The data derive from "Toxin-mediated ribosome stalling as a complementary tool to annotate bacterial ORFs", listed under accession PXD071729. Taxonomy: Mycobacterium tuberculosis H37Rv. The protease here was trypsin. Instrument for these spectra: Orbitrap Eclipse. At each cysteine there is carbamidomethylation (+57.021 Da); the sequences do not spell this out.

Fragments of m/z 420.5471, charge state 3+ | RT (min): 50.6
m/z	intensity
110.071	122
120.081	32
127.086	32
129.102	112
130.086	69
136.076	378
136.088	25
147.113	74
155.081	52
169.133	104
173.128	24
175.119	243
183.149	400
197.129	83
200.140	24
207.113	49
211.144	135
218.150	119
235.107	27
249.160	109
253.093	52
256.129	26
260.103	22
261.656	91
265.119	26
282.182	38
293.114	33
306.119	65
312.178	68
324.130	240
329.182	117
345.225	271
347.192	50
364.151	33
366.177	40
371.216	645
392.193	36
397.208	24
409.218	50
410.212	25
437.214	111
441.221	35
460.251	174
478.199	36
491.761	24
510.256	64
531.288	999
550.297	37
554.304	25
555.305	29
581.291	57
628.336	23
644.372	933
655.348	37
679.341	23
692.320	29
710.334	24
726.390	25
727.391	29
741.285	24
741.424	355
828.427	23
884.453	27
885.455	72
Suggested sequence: ADHLIEAYEAK
Chance of being right: 0.99
Mods: none
Theoretical neutral mass: 1258.6194 Da
Precursor error: +0.1 ppm
Explained intensity: 25%
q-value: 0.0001
From protein: Glycine--tRNA ligase (glyQS, P9WFV7)
Observed mass: 1258.619 Da
Order not fixed by the main ion series: A1-H3
What each peak is:
m/z 147.113: y1 +K
m/z 218.150: y2 +A
m/z 347.192: y3 +E
m/z 510.256: y4 +Y
m/z 581.291: y5 +A
m/z 710.334: y6 +E
m/z 324.130: b3 +ADH
m/z 437.214: b4 +L
m/z 550.297: b5 +I
m/z 679.341: b6 +E
m/z 129.102: y1-H2O
m/z 130.086: y1-NH3
m/z 200.140: y2-H2O
m/z 329.182: y3-H2O
m/z 692.320: y6-H2O
m/z 306.119: b3-H2O
m/z 409.218: a4
m/z 364.151: int EAY
m/z 366.177: int DHL
m/z 110.071: immonium H
m/z 136.076: immonium Y
Probably mixed in: YLPGTATIEHR/3 at m/z 419.89, with y1 175.119, y2 312.178, y3 441.221, y4 554.304, y5 655.348, y6 726.390, y8 884.453